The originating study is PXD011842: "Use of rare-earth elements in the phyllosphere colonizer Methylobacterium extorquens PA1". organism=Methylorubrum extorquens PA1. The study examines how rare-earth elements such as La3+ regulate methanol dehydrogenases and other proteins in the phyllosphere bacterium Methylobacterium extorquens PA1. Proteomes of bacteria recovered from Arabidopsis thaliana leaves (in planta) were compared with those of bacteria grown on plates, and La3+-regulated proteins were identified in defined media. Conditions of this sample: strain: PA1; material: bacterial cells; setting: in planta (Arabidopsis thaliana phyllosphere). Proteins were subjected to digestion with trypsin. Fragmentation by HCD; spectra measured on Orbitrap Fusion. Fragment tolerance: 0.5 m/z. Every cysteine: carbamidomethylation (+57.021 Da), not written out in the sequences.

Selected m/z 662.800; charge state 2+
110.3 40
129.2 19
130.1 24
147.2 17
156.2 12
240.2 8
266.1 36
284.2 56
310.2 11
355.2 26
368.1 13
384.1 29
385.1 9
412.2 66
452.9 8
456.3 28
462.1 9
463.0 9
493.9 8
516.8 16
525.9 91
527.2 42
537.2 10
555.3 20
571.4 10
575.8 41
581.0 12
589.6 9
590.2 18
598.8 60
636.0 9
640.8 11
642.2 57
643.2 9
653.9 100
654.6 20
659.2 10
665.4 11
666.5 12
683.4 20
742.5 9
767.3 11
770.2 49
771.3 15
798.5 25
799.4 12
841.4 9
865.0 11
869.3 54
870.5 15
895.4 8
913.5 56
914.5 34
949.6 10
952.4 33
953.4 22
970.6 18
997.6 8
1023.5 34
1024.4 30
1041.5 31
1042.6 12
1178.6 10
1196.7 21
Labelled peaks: y(1) = 147.2; y(2) = 284.2; y(3) = 355.2; y(4) = 456.3; y(5) = 555.3; y(6) = 683.4; y(7) = 798.5; y(8) = 913.5; y(9)^2 = 525.9; b(3) = 412.2; b(4) = 527.2; b(5) = 642.2; b(6) = 770.2; b(7) = 869.3; b(9) = 1041.5; b(10) = 1178.6; y(1)-NH3 = 130.1; y(2)-H2O = 266.1; y(6)-H2O = 665.4; y(8)-H2O = 895.4; b(8)-H2O = 952.4; a(3) = 384.1; a(7) = 841.4; prec-H2O^2 = 653.9; imm. H = 110.3; b(5) iso1 = 643.2; b(6) iso1 = 771.3; y(7) iso1 = 799.4; b(7) iso1 = 870.5; y(8) iso1 = 914.5; b(8)-H2O iso1 = 953.4; b(9) iso1 = 1042.6
Candidate sequences:
- [Gln->pyro-Glu]-QYHDDQVTAHK: 99%
Chemical formula: C57H81N17O20
Monoisotopic mass: 1323.5844 Da
Share of listed intensity explained: 68%
Bonds covered: 9 of 10
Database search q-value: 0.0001
Source protein: DUF305 domain-containing protein (BK022_13360, A0A1S1P4R1)
Precursor neutral mass: 1323.585 Da
Order taken from the database: Q1-Y2